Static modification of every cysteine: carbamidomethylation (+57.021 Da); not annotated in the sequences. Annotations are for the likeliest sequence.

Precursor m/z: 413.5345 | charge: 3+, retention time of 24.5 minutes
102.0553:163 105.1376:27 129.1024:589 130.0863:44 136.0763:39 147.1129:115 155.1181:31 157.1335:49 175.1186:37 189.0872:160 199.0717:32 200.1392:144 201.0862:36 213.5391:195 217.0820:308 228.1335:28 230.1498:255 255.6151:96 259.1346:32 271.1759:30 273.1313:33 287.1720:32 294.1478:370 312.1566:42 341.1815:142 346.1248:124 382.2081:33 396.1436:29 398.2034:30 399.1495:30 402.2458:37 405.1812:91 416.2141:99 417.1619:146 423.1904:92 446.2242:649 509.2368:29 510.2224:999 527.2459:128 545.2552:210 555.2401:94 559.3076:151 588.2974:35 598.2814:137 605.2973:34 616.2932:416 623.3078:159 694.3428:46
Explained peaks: imm E = 102.0553 | y1-H2O = 129.1024 | y1-NH3 = 130.0863 | y1 = 147.1129 | internal SE-CO = 189.0872 | internal SE-H2O = 199.0717 | b2 = 200.1392 | internal EA = 201.0862 | internal SE = 217.0820 | y2-CH4SO = 230.1498 | y4 2+ = 255.6151 | b5 2+ = 273.1313 | b3 = 287.1720 | y2 = 294.1478 | y5 2+ = 312.1566 | internal SEE = 346.1248 | b4-H2O = 398.2034 | y3-H2O = 405.1812 | b4 = 416.2141 | internal SEEA = 417.1619 | y3 = 423.1904 | y4-CH4SO = 446.2242 | y4 = 510.2224 | b5-H2O = 527.2459 | b5 = 545.2552 | y5-CH4SO = 559.3076 | a6 = 588.2974 | b6-H2O = 598.2814 | y5-H2O = 605.2973 | b6 = 616.2932 | y5 = 623.3078 | y6 = 694.3428
Peptide matches:
1) AKSEEALSEM(+15.99)K (firm, 99%)
Mods: oxidation on M10
Formula: C50H87N13O21S
Calculated mass: 1237.5860 Da
Precursor mass error: -3.5 ppm
Matched intensity: 87%
Cleavages seen: 9 of 10
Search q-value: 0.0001
Organism: Mus musculus
Measured neutral mass: 1237.582 Da

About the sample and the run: The biological material was derived from Mus musculus. The study seeks RNA-binding proteins that prefer m6A-modified RNA, using a biotinylated RNA bait from a known m6A site in the Dlg4 (PSD-95) mRNA 3'-UTR. Lysates of a mouse hippocampal cell line were pulled down with m6A-RNA, unmodified A-RNA or no RNA, and the eluates were compared by proteomics. The sample: strain: mHippoE-2; material: hippocampal cell line lysate; extract: RNA pulldown, streptavidin-agarose, biotin elution. Digestion: trypsin. Instrument: Q Exactive HF.